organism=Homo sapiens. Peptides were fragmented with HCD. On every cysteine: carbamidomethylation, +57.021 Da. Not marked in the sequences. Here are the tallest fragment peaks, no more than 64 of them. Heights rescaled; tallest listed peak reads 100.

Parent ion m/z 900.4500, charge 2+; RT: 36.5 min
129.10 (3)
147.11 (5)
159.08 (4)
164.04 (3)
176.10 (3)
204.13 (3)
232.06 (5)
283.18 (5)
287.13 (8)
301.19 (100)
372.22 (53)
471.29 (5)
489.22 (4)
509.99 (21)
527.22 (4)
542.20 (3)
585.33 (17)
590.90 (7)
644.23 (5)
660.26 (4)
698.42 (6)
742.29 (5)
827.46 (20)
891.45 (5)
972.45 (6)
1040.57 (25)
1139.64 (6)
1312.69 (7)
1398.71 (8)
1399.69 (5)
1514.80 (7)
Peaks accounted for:
129.10,y1-H2O
147.11,y1
159.08,b2
204.13,y2
283.18,y3-H2O
287.13,b3
301.19,y3
372.22,y4
471.29,y5
527.22,b6-H2O
585.33,y6
660.26,b7
698.42,y7
742.29,b8-NH3
827.46,y8
972.45,b10
1040.57,y10
1139.64,y11
1398.71,y14
Assignment: TGQNSGDVNVEINVAPGK with an M+1 precursor [90%]
Mods: none
Intensity explained: 79%
Cleavages seen: 13 of 17
Order not shown by the fragments: T1-G2, S5-D7, N9-V10